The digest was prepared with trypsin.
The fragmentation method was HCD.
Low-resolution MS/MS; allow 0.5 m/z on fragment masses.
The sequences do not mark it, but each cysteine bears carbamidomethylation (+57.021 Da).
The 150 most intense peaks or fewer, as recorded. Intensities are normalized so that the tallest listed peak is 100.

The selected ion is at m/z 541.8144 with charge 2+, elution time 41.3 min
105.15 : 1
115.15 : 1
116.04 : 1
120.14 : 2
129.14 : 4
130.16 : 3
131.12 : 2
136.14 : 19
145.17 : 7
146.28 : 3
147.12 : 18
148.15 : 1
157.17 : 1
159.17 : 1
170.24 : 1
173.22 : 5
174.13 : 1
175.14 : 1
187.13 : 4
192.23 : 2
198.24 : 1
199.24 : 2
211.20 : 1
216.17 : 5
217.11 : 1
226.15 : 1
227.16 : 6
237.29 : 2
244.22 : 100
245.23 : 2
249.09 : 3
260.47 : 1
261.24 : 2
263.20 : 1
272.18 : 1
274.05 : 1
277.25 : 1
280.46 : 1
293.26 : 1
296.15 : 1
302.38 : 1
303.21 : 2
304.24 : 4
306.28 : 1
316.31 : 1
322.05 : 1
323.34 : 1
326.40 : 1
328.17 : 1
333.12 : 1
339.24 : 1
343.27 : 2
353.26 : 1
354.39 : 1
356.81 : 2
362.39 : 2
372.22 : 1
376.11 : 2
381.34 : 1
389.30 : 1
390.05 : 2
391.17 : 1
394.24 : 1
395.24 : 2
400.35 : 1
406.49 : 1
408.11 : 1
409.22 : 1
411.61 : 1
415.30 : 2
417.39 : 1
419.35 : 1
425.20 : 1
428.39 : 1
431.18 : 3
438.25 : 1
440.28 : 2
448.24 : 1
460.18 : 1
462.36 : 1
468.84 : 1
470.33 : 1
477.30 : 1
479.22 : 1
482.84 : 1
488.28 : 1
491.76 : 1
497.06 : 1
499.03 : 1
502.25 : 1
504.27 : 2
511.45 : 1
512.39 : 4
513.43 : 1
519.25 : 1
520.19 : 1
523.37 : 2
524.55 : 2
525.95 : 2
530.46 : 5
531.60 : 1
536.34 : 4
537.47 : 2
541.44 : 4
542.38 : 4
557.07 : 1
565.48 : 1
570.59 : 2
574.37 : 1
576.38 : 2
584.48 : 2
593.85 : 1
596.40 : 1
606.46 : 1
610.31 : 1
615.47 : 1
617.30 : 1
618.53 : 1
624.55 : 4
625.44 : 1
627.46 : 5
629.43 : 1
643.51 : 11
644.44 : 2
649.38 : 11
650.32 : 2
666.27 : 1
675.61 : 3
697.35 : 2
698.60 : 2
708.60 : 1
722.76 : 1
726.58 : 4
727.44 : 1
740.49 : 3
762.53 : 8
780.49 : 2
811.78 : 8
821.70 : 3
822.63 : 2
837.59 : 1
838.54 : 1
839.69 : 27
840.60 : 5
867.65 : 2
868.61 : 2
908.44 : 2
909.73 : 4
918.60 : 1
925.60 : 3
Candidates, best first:
- DGAPAGILQIK, probability 60%
- other, probability 40%
Observed mass: 1081.614 Da
Ion assignments: [(129.14, "y1-H2O"), (145.17, "a2"), (147.12, "y1"), (173.22, "b2"), (216.17, "a3"), (244.22, "b3"), (839.69, "y8"), (840.60, "y8 isotope")]